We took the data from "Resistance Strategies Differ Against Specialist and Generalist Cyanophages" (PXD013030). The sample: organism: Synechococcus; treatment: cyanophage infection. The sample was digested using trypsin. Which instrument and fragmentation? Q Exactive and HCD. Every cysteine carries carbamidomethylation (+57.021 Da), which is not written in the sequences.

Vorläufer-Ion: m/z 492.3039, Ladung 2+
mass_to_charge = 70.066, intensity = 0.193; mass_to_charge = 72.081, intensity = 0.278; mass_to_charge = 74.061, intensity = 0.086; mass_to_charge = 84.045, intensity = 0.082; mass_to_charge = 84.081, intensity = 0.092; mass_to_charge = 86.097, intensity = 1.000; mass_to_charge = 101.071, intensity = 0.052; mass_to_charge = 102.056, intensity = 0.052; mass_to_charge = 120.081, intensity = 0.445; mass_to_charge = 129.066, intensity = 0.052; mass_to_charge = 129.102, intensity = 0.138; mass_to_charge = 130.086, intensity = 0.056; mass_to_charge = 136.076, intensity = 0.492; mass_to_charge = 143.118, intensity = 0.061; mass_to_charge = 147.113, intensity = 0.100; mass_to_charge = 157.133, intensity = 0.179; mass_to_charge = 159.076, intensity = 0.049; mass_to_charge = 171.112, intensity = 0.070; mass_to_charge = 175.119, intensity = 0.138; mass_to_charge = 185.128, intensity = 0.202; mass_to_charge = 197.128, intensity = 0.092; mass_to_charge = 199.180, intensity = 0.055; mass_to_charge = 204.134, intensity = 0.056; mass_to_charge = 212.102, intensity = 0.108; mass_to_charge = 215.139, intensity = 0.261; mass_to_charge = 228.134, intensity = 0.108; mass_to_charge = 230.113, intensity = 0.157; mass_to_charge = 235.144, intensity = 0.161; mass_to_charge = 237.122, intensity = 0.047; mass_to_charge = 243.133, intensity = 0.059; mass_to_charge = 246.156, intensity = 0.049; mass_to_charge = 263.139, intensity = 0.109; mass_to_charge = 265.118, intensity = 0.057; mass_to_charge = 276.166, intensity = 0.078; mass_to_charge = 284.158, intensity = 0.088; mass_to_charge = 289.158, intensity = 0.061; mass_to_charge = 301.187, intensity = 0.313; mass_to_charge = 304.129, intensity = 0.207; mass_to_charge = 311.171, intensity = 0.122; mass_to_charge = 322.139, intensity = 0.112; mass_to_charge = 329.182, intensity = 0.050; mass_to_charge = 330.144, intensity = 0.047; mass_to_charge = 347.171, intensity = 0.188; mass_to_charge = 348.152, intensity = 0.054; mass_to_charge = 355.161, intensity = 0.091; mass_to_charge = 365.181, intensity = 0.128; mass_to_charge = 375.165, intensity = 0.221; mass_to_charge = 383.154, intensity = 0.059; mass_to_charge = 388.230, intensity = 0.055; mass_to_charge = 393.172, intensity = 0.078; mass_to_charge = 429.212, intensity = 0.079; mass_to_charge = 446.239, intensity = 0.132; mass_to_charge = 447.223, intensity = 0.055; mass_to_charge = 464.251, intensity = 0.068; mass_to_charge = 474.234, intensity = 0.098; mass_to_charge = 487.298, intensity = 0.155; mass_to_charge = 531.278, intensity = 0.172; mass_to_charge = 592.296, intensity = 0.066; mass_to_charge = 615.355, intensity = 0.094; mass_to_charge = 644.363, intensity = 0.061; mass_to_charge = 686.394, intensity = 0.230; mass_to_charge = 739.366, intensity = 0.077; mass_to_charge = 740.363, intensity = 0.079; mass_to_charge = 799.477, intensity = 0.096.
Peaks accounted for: 175.119 (y_1); 246.156 (y_2); 487.298 (y_4); 615.355 (y_5); 686.394 (y_6); 799.477 (y_7); 185.128 (b_2); 157.133 (a_2); 84.045 (imm. Q-NH3); 86.097 (imm. L/I); 101.071 (imm. Q)
Possible sequences:
1. LAIAQQLAR, 99%
Formula: C43H78N14O12
Theoretical neutral mass: 982.5924 Da
Precursor error: +0.9 ppm
Cleavages seen: 6 of 8
Precursor neutral mass: 982.593 Da
Order not fixed by the main ion series: L1-A2, Q6-L7